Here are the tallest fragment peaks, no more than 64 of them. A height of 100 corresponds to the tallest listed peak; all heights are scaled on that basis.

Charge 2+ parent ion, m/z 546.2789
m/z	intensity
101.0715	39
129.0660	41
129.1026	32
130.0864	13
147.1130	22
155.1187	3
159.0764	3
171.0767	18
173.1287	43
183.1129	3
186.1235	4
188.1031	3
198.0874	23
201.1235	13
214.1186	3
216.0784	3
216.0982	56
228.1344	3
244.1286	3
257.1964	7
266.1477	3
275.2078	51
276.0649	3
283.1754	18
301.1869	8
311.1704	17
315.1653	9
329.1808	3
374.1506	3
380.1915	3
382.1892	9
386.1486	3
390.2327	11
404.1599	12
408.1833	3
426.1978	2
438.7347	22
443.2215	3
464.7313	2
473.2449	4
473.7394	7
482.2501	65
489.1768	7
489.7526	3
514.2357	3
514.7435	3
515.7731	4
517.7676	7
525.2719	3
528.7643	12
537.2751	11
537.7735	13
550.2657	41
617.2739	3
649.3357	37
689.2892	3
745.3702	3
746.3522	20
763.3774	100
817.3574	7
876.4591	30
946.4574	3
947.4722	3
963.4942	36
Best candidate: GASLNVC[Carbamidomethyl]DKK
P(correct): 99%
Mods: carbamidomethylation on C7; Chemical formula: C44H78N14O16S; Theoretical neutral mass: 1090.5441 Da; Precursor mass error: -0.8 ppm; Backbone bonds with an ion: 9 of 9; Organism: Homo sapiens; Measured neutral mass: 1090.543 Da
Peak identities: 101.0715 a2; 129.0660 b2; 129.1026 y1-H2O; 130.0864 y1-NH3; 147.1130 y1; 159.0764 internal-AS; 173.1287 internal-SL-CO; 183.1129 internal-SL-H2O; 186.1235 internal-NV-CO; 188.1031 a3; 198.0874 b3-H2O; 201.1235 internal-SL; 214.1186 internal-NV; 216.0982 b3; 228.1344 internal-LN; 244.1286 internal-DK; 257.1964 y2-H2O; 275.2078 y2; 276.0649 internal-C[Carbamidomethyl]D; 301.1869 a4; 311.1704 b4-H2O; 315.1653 internal-SLN; 329.1808 b4; 374.1506 internal-NVC[Carbamidomethyl]; 382.1892 y6(2+); 390.2327 y3; 404.1599 internal-C[Carbamidomethyl]DK; 426.1978 b5-NH3; 438.7347 y7(2+); 443.2215 b5; 473.2449 y8-H2O(2+); 473.7394 y8-NH3(2+); 482.2501 y8(2+); 489.1768 internal-NVC[Carbamidomethyl]D; 517.7676 y9(2+); 525.2719 b6-NH3; 537.2751 parent-H2O(2+); 537.7735 parent-H2O(2+) isotope; 550.2657 y4; 649.3357 y5; 745.3702 y6-H2O; 746.3522 y6-NH3; 763.3774 y6; 817.3574 b8; 876.4591 y7; 963.4942 y8

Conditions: The sample originates from Homo sapiens. Sample details: strain: HEK293T; medium: DMEM with 10% fetal calf serum and 2 mM glutamine; method: Q Exactive, HCD, label-free. Protein cleavage by trypsin. The technique used to fragment the peptides was HCD.